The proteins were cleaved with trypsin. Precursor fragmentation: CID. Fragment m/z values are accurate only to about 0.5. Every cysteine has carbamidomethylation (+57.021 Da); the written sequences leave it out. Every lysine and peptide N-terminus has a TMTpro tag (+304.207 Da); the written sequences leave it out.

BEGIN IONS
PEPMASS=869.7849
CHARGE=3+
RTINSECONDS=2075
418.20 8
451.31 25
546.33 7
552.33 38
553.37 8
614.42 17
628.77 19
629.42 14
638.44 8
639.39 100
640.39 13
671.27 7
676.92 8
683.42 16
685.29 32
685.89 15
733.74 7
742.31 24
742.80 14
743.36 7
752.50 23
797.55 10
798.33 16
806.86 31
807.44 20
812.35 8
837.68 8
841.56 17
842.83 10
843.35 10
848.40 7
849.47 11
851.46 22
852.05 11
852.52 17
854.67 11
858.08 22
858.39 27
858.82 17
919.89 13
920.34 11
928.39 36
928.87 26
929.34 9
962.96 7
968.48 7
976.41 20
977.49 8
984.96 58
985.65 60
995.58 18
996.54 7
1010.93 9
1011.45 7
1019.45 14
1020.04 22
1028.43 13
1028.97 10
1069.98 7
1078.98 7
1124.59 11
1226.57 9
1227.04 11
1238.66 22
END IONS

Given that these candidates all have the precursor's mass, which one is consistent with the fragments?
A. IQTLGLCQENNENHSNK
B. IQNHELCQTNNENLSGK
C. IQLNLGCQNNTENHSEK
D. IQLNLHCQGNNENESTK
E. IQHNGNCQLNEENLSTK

E
The counts of b and y ions that match are 4 for A, 7 for B, 5 for C, 12 for D and 22 for E.

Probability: 0.99
Interpreted peaks: 639.39 (y3), 984.96 (b14^2+), 552.33 (y2), 928.39 (b13^2+), 685.29 (b9^2+), 806.86 (b11^2+), 451.31 (y1), 742.31 (b10^2+), 752.50 (y4), 1238.66 (y8), 628.77 (b8^2+), 995.58 (y6), 683.42 (b3), 1019.45 (b15-H2O^2+), 1028.43 (b15^2+), 640.39 (y3 isotope), 849.47 (y5-NH3), 1124.59 (y7), 797.55 (b4), 553.37 (y2 isotope), 418.20 (b1), 1069.98 (b16-H2O^2+), 996.54 (y6 isotope), 968.48 (b6), 1078.98 (b16^2+), 962.96 (y14^2+), 546.33 (b2)